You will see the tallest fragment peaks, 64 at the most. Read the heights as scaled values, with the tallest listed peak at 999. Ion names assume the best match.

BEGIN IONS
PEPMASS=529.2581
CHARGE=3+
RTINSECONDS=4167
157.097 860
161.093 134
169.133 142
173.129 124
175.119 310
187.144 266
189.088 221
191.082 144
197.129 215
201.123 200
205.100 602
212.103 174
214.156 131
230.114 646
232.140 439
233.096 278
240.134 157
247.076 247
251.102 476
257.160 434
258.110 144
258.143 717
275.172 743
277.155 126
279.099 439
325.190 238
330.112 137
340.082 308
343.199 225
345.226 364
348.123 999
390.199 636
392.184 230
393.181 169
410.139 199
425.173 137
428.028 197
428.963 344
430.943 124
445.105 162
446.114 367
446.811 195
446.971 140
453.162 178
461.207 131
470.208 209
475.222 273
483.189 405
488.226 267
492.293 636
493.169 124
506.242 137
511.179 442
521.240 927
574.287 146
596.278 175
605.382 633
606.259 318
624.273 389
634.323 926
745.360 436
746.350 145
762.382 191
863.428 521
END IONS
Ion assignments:
ion	m/z
y2 +QK	275.172
y3 +D	390.199
y4 +M	521.240
y5 +I	634.323
y6 +Q	762.382
y7 +T	863.428
b2 +TM	233.096
b3 +D	348.123
b5 +YL	624.273
y2-H2O	257.160
y2-NH3	258.143
y6-NH3	745.360
b3-H2O	330.112
b5-H2O	606.259
a2	205.100
a5	596.278
internal TQI-H2O	325.190
internal TQI	343.199
internal DYL	392.184
internal MDY	410.139
Putative IDs:
1. TMDYLVTQIMDQK [almost certain, 99%]
Molecular formula: C68H112N16O23S2
Mass error: -0.2 ppm
Backbone bonds with an ion: 9 of 12
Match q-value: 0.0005
Protein: Germinal-center associated nuclear protein (MCM3AP, O60318)
Location: 700-712
Taxon: Homo sapiens

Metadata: The sample material stems from Homo sapiens. Recorded for this sample: strain: HAP1; material: cells; dose: 5 µM; time: 4 hours; extract: diGly (ubiquitin remnant) peptide enrichment. The proteins underwent trypsin digestion. Acquisition: HCD on Q Exactive Plus.